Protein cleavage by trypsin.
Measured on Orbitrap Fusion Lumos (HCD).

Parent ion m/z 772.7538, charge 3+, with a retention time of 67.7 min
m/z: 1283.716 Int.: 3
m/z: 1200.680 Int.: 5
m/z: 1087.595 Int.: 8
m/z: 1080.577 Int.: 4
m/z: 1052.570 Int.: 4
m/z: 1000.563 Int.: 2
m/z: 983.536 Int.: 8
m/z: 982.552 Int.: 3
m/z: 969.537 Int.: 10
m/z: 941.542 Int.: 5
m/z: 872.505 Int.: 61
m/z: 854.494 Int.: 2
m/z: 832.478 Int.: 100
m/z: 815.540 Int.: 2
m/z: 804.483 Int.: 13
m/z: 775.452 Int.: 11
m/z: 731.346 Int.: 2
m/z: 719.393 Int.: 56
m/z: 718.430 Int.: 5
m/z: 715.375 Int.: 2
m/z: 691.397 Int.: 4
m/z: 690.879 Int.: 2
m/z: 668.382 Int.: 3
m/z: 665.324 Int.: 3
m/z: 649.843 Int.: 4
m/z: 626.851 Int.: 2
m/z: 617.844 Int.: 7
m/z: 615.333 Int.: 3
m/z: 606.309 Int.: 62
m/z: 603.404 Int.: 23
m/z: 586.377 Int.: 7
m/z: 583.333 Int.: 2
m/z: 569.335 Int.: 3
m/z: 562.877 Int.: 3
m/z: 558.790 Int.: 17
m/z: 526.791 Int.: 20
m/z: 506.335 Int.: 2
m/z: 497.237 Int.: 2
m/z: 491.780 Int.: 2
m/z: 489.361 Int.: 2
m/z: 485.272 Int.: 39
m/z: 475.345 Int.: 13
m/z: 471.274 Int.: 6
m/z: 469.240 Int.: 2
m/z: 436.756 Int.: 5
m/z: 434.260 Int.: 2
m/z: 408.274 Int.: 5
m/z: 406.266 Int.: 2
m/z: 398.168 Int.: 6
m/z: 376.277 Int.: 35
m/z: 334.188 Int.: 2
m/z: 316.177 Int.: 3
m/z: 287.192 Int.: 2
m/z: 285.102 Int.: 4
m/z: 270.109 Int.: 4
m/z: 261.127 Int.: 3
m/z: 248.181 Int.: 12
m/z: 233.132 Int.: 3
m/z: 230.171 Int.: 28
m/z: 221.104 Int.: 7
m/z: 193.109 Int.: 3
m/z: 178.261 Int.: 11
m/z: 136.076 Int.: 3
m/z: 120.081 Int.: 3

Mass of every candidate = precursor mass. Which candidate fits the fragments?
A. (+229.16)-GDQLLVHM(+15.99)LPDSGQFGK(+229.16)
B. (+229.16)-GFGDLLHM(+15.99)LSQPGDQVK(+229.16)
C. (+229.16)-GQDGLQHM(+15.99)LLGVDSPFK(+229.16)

The answer is B.

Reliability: confident
Peaks accounted for:
- 376.277: y1
- 475.345: y2
- 603.404: y3
- 718.430: y4
- 775.452: y5
- 872.505: y6
- 436.756: y6++
- 1000.563: y7
- 1087.595: y8
- 1200.680: y9
- 287.192: b1
- 434.260: b2
- 606.309: b4
- 719.393: b5
- 832.478: b6
- 969.537: b7
- 485.272: b7++
- 558.790: b8++
- 615.333: b9++
- 586.377: y3-NH3
- 854.494: y6-H2O
- 982.552: y7-H2O
- 983.536: y7-NH3
- 491.780: y7-H2O++
- 1283.716: y10-CH4SO
- 1052.570: b8-CH4SO
- 649.843: b10-H2O++
- 406.266: a2
- 691.397: a5
- 804.483: a6
- 941.542: a7
- 233.132: internal M(+15.99)L-CO
- 261.127: internal M(+15.99)L
- 270.109: internal PGD
- 285.102: internal HM(+15.99)
- 398.168: internal QPGD
- 497.237: internal PGDQV
- 120.081: Imm-F
- 230.171: intact tag